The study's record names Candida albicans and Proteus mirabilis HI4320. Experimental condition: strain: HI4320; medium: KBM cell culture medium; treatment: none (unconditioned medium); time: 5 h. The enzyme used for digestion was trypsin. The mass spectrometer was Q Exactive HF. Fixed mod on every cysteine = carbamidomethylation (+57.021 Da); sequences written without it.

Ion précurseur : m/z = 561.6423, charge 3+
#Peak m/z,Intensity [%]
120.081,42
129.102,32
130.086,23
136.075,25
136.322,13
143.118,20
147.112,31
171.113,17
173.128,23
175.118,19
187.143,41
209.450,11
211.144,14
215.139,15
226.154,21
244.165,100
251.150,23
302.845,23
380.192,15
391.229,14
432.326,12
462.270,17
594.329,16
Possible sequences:
1. TLLHELTNEGLAFPK (very likely, 90%)
Modified residues: none; Molecular formula: C77H123N19O23; Calculated mass: 1681.9039 Da; Precursor mass error: +0.7 ppm; Explained intensity: 75%; Backbone bonds with an ion: 6 of 14; From protein: UPF0149 protein PMI2025 (PMI2025, B4F0P3); Organism: Proteus mirabilis; Observed mass: 1681.905 Da; Residues whose order the peaks leave open: T1-L2, L3-E5, L6-L11
Marked peaks:
* 120.081 = imm(F)
* 129.102 = y1-H2O
* 130.086 = y1-NH3
* 143.118 = int(GL-CO)
* 147.112 = y1
* 171.113 = int(GL)
* 187.143 = a2
* 215.139 = b2
* 226.154 = y2-H2O
* 244.165 = y2
* 251.150 = int(LH)
* 380.192 = int(LHE)
* 391.229 = y3
* 462.270 = y4
* 594.329 = b5